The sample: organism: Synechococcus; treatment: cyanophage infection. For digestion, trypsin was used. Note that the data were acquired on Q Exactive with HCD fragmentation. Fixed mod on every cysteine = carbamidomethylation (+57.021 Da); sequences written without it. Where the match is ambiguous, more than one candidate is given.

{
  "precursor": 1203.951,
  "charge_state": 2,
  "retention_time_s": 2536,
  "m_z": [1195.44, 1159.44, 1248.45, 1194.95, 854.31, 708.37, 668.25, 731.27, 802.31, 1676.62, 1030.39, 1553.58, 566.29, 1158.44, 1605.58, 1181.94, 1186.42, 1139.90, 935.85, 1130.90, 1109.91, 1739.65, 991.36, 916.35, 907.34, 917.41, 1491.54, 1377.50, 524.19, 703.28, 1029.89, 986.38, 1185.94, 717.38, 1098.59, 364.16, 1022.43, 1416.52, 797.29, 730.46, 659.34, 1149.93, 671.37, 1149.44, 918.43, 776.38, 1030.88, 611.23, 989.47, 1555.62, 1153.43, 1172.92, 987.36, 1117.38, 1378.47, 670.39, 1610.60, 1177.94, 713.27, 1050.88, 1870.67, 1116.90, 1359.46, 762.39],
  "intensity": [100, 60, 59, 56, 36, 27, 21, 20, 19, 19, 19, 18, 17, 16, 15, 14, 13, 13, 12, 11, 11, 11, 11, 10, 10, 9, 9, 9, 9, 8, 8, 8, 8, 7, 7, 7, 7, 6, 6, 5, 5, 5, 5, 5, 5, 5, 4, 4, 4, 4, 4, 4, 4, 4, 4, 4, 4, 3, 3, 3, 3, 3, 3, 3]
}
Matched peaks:
y3	364.16
y4	524.19
y5	611.23
y6	668.25
a7	703.28
b7-H2O	713.27
b7	731.27
y7	797.29
b8	802.31
y8	854.31
y16++	907.34
b9	916.35
y17++	935.85
y18++	986.38
y19++	1029.89
b10	1030.39
b20++	1050.88
y20++	1109.91
b21++	1130.90
y21++	1153.43
b11	1159.44
prec-H2O++	1194.95
prec-NH3++	1195.44
y11	1248.45
y12	1377.50
b13	1416.52
y13	1491.54
b14	1553.58
y14	1605.58
b15	1610.60
y15	1676.62
b16	1739.65
Suggested sequence: TSCSTGHANNEPCHGEGSCGCK - 99%
Mods: only the fixed ones
Molecular formula: C89H139N33O38S4
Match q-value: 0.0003
Peptide ends: one end was not made by the enzyme
Order not fixed by the main ion series: P12-C13